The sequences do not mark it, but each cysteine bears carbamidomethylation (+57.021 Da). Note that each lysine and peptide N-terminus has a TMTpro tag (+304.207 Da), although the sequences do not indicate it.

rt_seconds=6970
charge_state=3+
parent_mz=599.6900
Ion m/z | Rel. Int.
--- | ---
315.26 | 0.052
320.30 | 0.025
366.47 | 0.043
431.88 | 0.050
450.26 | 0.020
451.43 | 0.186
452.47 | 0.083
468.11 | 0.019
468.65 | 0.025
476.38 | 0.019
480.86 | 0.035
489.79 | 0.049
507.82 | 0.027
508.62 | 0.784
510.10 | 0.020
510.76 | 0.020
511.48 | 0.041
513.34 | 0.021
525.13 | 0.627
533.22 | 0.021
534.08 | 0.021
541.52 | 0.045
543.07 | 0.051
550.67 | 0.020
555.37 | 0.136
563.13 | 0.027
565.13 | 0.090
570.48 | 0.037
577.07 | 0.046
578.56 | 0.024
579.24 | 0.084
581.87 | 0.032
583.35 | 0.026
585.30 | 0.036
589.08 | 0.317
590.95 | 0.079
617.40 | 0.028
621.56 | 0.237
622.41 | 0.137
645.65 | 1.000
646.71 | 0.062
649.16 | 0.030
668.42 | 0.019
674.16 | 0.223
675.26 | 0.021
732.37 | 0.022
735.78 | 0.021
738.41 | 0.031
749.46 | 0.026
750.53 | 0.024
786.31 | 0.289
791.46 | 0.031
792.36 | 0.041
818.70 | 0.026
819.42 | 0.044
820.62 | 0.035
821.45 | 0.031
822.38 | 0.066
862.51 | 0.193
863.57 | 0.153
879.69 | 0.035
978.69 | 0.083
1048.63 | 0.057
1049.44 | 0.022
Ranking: {"FPLEAWQIGK": "firm"}
Modified residues: only the fixed ones
Formula: C74[13C]14H135N15[15N]4O20
Calculated monoisotopic mass: 1796.0482 Da
Error: -0.0 ppm
Specificity: one end was not made by the enzyme
Residues the ladder does not order: F1-E4
Peak annotations: y1 451.43, y2 508.62, b6(2+) 525.13, b7(2+) 589.08, y3 621.56, b8(2+) 645.65, b9(2+) 674.16, y4 749.46, b4 791.46, b5 862.51, b6 1048.63, b6 13C 1049.44

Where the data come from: Derived from Mus musculus. Sample details: material: retina; mixed conditions: nine mouse strains at 4, 12 and 18 months, both sexes, plus pooled carrier channel. The proteins underwent trypsin digestion. Spectra were recorded on Orbitrap Eclipse using CID fragmentation. MS2 resolution: low (0.5 m/z tolerance).